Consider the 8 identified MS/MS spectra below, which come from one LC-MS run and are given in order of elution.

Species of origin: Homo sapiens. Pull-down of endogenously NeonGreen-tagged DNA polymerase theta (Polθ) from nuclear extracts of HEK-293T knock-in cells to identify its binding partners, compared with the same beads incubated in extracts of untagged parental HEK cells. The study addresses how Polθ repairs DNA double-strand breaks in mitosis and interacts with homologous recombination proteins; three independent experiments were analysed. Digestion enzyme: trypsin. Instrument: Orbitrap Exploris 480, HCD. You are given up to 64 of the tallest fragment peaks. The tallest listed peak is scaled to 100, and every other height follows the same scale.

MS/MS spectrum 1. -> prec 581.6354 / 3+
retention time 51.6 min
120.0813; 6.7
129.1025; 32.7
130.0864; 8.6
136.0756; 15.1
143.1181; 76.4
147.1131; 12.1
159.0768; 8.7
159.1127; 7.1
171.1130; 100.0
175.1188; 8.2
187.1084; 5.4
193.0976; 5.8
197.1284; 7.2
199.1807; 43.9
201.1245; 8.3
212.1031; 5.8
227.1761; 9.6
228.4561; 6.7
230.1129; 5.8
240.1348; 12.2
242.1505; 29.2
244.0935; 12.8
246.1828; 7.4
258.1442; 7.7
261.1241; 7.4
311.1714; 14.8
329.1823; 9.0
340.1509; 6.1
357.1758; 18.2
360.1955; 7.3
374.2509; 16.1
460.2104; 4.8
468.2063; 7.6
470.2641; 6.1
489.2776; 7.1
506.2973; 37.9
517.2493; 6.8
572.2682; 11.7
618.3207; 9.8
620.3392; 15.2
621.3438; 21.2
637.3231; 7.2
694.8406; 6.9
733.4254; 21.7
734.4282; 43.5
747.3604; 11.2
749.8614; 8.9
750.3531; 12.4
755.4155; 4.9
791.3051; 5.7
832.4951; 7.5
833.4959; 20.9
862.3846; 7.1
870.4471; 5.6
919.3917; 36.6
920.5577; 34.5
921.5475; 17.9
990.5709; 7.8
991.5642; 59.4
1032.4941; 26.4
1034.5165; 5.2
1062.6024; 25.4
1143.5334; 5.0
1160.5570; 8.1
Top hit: LLQDLQLGDEEDARK, probability 0.99
Formula: C73H123N21O28
Identified fragments:
147.1131	y1
374.2509	y3
489.2776	y4
618.3207	y5
747.3604	y6
862.3846	y7
460.2104	y8++
1032.4941	y9
1160.5570	y10
637.3231	y11++
694.8406	y12++
227.1761	b2
470.2641	b4
129.1025	y1-H2O
130.0864	y1-NH3
1143.5334	y10-NH3
572.2682	y10-NH3++
749.8614	y13-H2O++
750.3531	y13-NH3++
199.1807	a2
357.1758	internal LQD
Likely co-fragmented peptide: VAASVLNPYVK, charge 2, m/z 580.84; its peaks: b2 171.1130, b3 242.1505, y2 246.1828, b4 329.1823, y4 506.2973, y5 620.3392, y6 733.4254, y7 832.4951

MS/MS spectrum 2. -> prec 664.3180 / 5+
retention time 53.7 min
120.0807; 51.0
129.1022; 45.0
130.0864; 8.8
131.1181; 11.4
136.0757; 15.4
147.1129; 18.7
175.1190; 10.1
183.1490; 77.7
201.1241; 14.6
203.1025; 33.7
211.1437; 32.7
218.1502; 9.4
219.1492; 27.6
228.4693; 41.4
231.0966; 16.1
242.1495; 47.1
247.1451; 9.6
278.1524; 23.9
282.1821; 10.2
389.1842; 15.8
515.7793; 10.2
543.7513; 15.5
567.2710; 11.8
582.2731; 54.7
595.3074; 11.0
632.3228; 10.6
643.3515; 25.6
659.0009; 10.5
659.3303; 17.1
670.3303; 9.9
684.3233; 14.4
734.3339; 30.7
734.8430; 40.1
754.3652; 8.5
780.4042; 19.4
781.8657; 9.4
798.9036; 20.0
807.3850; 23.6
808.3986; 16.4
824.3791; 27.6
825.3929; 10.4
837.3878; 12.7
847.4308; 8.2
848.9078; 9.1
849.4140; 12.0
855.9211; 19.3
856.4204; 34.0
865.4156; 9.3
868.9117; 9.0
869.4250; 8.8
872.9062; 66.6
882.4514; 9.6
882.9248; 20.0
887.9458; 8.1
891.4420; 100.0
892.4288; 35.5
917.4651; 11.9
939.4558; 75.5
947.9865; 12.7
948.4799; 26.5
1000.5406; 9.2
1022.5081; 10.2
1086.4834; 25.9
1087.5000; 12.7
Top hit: TEGDLQGDHQKEVALDITSSEEKPDVSFDK, probability 0.90
Formula: C140H221N37O56
Identified fragments:
147.1129	y1
595.3074	y5
807.3850	y7
684.3233	y12++
734.8430	y13++
848.9078	y15++
231.0966	b2
868.9117	b16++
129.1022	y1-H2O
130.0864	y1-NH3
917.4651	y8-H2O
203.1025	a2
120.0807	imm(F)
849.4140	y15++ isotope

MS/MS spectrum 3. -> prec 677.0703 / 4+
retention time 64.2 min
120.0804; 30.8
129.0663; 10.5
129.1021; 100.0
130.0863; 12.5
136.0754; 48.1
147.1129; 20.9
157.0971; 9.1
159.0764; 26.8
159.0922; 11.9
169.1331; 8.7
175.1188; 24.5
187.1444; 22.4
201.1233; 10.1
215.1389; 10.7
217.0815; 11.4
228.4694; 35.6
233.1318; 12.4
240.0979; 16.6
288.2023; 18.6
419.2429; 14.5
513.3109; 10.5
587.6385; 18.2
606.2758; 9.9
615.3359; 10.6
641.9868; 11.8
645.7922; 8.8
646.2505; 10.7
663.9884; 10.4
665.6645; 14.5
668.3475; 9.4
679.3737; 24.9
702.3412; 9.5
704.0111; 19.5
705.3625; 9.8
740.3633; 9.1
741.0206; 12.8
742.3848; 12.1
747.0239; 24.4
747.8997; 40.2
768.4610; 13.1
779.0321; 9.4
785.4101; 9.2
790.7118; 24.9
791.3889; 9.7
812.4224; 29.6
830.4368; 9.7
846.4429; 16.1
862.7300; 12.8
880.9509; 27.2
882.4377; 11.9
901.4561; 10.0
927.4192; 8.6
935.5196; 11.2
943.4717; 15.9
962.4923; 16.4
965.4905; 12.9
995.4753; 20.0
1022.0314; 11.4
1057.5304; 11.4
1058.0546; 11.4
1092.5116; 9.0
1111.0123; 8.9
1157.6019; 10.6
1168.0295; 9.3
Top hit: VGTIDDDPEYRKFLESYATDNEK, probability 0.90
Formula: C118H177N29O44
Identified fragments:
147.1129	y1
606.2758	y5
927.4192	y8
882.4377	y14++
995.4753	y16++
663.9884	y16+++
702.3412	y17+++
1168.0295	y19++
779.0321	y19+++
157.0971	b2
130.0863	y1-NH3
1092.5116	b19-NH3++
129.1021	a2
120.0804	imm(F)
136.0754	imm(Y)

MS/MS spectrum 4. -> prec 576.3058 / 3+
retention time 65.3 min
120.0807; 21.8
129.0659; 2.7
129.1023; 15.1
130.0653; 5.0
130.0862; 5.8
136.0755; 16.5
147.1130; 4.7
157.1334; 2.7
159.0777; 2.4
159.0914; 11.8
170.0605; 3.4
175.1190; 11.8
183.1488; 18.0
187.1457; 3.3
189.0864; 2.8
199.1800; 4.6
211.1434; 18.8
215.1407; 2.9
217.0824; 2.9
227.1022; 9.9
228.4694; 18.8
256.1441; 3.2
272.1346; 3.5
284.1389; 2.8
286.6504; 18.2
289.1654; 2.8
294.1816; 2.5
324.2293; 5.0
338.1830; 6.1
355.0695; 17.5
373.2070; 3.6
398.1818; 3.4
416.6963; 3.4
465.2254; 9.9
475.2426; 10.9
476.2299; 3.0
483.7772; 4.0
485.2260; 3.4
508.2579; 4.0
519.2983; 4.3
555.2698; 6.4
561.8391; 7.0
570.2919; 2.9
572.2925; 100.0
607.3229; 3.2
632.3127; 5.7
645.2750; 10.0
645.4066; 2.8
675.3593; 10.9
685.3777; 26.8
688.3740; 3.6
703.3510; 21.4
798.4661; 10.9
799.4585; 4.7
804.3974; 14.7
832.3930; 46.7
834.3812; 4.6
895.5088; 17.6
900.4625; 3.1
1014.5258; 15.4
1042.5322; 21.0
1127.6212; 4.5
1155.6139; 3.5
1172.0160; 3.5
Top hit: FDRGVGAEPLLPWNR, probability 0.99
Formula: C79H119N23O21
Identified fragments:
175.1190	y1
289.1654	y2
475.2426	y3
572.2925	y4
286.6504	y4++
685.3777	y5
798.4661	y6
895.5088	y7
476.2299	b4
632.3127	b6
703.3510	b7
832.3930	b8
416.6963	b8++
465.2254	b9++
1042.5322	b10
1155.6139	b11
272.1346	y2-NH3
555.2698	y4-NH3
675.3593	a7
804.3974	a8
1127.6212	a11
129.0659	internal GA
183.1488	internal PL-CO
211.1434	internal PL
227.1022	internal EP
256.1441	internal PW-CO
284.1389	internal PW
324.2293	internal PLL
398.1818	internal PWN
120.0807	imm(F)
159.0914	imm(W)

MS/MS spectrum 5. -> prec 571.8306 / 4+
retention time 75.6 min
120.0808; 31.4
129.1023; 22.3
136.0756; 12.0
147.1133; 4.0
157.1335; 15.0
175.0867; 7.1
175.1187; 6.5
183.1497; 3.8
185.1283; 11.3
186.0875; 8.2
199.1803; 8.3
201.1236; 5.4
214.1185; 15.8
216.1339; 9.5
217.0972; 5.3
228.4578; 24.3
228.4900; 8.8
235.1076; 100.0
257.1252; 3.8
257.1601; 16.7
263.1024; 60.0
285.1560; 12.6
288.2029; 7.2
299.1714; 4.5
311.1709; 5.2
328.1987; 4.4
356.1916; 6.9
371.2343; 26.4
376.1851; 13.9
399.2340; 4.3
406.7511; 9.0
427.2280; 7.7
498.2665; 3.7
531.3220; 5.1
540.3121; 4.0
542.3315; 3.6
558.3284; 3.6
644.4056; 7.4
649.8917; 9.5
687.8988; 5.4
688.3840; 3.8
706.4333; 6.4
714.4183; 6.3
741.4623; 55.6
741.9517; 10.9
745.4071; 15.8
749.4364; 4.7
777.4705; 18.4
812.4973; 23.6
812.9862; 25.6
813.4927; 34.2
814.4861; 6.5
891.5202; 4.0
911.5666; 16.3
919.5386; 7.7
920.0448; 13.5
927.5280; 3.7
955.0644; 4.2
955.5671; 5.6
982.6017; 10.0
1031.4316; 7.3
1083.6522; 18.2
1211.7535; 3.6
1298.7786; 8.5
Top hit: DFLAGGVAAAISKTAVAPIERVK, probability 0.99
Formula: C103H174N28O30
Identified fragments:
147.1133	y1
531.3220	y4
644.4056	y5
741.4623	y6
371.2343	y6++
812.4973	y7
406.7511	y7++
911.5666	y8
982.6017	y9
1083.6522	y10
542.3315	y10++
1211.7535	y11
1298.7786	y12
649.8917	y12++
706.4333	y13++
741.9517	y14++
777.4705	y15++
812.9862	y16++
919.5386	y19++
955.0644	y20++
263.1024	b2
376.1851	b3
129.1023	y1-H2O
257.1601	y4-H2O++
235.1076	a2
157.1335	internal LA-CO
185.1283	internal LA
186.0875	internal AGG
201.1236	internal IS
214.1185	internal GGV
216.1339	internal SK
285.1560	internal AGGV
299.1714	internal LAGG
399.2340	internal IER
120.0808	imm(F)
813.4927	y16++ isotope
920.0448	y19++ isotope
955.5671	y20++ isotope

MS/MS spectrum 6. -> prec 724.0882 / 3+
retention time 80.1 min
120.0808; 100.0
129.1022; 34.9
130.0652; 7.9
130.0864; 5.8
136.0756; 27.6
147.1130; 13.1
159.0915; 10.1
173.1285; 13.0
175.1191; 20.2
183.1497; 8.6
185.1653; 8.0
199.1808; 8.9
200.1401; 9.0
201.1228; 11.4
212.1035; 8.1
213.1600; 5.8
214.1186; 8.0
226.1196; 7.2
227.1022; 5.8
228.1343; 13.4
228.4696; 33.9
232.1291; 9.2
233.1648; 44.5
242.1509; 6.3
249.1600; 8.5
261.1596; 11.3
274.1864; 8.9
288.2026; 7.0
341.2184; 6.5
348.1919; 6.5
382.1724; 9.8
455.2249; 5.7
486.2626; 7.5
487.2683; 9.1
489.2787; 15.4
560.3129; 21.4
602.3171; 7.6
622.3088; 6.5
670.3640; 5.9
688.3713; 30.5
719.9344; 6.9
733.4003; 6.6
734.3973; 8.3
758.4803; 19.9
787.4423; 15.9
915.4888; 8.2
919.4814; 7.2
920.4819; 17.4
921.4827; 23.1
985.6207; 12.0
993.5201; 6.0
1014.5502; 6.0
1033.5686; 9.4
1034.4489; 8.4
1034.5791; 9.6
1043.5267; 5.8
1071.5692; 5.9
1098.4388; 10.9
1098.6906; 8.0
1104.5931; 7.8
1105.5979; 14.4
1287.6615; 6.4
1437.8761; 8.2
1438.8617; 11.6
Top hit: FLSLASNPELLNLPSSVIKK, probability 0.90
Formula: C100H168N24O29
Identified fragments:
147.1130	y1
758.4803	y7
985.6207	y9
1098.6906	y10
1437.8761	y13
261.1596	b2
348.1919	b3
733.4003	b7
129.1022	y1-H2O
130.0864	y1-NH3
233.1648	a2
341.2184	internal LLN
120.0808	imm(F)

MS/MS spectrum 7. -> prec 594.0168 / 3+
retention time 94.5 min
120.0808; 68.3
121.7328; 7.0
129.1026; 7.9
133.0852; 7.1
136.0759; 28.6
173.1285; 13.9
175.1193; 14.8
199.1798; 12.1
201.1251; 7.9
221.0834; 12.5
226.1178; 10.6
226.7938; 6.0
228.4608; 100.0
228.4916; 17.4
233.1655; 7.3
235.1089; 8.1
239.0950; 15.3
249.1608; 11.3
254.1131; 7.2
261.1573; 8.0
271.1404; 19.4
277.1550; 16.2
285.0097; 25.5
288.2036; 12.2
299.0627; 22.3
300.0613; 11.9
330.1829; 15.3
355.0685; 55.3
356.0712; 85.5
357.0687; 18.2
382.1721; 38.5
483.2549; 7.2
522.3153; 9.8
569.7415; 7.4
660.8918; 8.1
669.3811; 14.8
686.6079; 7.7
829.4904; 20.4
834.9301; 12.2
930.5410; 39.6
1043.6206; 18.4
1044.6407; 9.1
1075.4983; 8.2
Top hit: LSFLYLITGNLEKLR, probability 0.90
Formula: C84H138N20O22
Identified fragments:
175.1193	y1
288.2036	y2
829.4904	y7
930.5410	y8
1043.6206	y9
522.3153	y9++
201.1251	b2
330.1829	b3-H2O
173.1285	a2
120.0808	imm(F)
136.0759	imm(Y)

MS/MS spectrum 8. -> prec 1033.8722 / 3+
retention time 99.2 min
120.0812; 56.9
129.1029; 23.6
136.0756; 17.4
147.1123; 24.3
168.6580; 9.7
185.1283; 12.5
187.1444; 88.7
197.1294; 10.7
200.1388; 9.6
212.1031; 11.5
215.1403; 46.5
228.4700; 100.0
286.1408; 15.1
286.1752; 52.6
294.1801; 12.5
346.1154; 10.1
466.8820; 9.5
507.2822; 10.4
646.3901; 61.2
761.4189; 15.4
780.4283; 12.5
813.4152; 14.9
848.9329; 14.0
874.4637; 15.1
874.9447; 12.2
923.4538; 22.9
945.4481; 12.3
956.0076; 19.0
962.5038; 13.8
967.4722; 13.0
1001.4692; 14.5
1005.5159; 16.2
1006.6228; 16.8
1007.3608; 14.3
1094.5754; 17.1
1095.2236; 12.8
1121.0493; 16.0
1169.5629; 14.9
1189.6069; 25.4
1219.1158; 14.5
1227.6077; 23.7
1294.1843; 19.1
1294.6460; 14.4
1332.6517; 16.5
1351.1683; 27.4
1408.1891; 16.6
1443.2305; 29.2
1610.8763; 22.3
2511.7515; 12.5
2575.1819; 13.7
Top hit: TIALNGVEDVRTVLEHYALEDDPLAAFK, probability 0.90
Formula: C139H219N35O45
Identified fragments:
147.1123	y1
294.1801	y2
646.3901	y6
761.4189	y7
1189.6069	y11
1351.1683	y24++
1443.2305	y26++
215.1403	b2
286.1752	b3
1610.8763	b15
874.4637	b16++
956.0076	b17++
1227.6077	b22++
129.1029	y1-H2O
197.1294	b2-H2O
780.4283	b8-H2O
187.1444	a2
185.1283	internal IA
286.1408	internal GVE
120.0812	imm(F)
136.0756	imm(Y)